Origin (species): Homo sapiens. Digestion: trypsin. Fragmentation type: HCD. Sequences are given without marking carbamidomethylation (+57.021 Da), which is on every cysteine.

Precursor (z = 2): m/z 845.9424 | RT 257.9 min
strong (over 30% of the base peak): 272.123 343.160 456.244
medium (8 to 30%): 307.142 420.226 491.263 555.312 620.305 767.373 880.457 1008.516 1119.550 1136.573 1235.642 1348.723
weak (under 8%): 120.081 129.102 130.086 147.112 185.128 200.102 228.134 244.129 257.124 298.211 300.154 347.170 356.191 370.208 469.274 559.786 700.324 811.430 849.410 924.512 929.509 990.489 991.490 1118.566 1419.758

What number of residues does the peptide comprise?
14 residues long.

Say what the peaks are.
{"147.112": "y1 +K", "307.142": "y2 +C", "420.226": "y3 +L", "491.263": "y4 +A", "620.305": "y5 +E", "767.373": "y6 +F", "880.457": "y7 +L", "1008.516": "y8 +Q", "1136.573": "y9 +Q", "1235.642": "y10 +V", "1348.723": "y11 +L", "1419.758": "y12 +A", "272.123": "b2 +(+43.01)-DI", "343.160": "b3 +A", "456.244": "b4 +L", "555.312": "b5 +V", "811.430": "b7 +QQ", "924.512": "b8 +L", "129.102": "y1-H2O", "130.086": "y1-NH3", "991.490": "y8-NH3", "1118.566": "y9-H2O", "1119.550": "y9-NH3", "559.786": "y9-H2O^2", "244.129": "a2", "185.128": "int. IA", "228.134": "int. VQ", "257.124": "int. QQ", "298.211": "int. IAL", "356.191": "int. VQQ", "370.208": "int. QQL", "469.274": "int. LVQQ", "120.081": "immonium F"}

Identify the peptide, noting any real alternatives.
(+43.01)-DIALVQQLFEALCK (prob. 99%)

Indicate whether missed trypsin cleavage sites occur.
No site was missed.

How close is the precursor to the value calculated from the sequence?
The calculated m/z equals 845.9453; accordingly, the error equals -3.4 ppm.

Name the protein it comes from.
Proteasome adapter and scaffold protein ECM29 (ECPAS, Q5VYK3), residues 437 to 450.

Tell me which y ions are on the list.
y1, y2, y3, y4, y5, y6, y7, y8, y9, y10, y11 and y12.